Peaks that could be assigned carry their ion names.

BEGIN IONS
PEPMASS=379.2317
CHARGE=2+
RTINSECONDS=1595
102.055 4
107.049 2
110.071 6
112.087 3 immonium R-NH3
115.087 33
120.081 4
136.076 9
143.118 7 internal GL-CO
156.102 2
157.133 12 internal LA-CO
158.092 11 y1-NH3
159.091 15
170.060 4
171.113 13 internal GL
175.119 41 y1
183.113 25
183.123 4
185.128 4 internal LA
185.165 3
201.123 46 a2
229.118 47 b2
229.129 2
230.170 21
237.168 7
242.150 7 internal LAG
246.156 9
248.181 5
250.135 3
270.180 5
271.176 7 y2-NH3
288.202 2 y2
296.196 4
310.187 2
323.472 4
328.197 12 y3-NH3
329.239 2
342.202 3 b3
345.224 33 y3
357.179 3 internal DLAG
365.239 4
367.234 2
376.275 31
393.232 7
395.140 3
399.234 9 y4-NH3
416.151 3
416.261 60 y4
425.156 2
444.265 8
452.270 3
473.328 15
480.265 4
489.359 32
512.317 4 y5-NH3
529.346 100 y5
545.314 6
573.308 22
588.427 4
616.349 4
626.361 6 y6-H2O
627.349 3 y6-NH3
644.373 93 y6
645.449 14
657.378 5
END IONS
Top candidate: IDLAGLR, probability 99%
PTMs: none; Formula: C33H60N10O10; Precursor mass error: -0.7 ppm; Cleavages seen: 6 of 6; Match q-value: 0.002; Neutral mass: 756.449 Da

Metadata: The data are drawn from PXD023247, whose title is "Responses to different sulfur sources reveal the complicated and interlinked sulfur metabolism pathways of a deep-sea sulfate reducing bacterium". Taxon: Oceanidesulfovibrio marinus. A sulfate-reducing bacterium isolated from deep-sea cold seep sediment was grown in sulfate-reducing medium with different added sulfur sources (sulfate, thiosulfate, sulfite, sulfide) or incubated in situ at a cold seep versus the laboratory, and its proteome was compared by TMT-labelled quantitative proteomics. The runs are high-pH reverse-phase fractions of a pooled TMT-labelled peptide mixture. Recorded for this sample: run type: fraction series; strain: CS1; material: cells. Digestion protease: trypsin. The fragmentation method was HCD, and the measurements were made on Q Exactive Plus.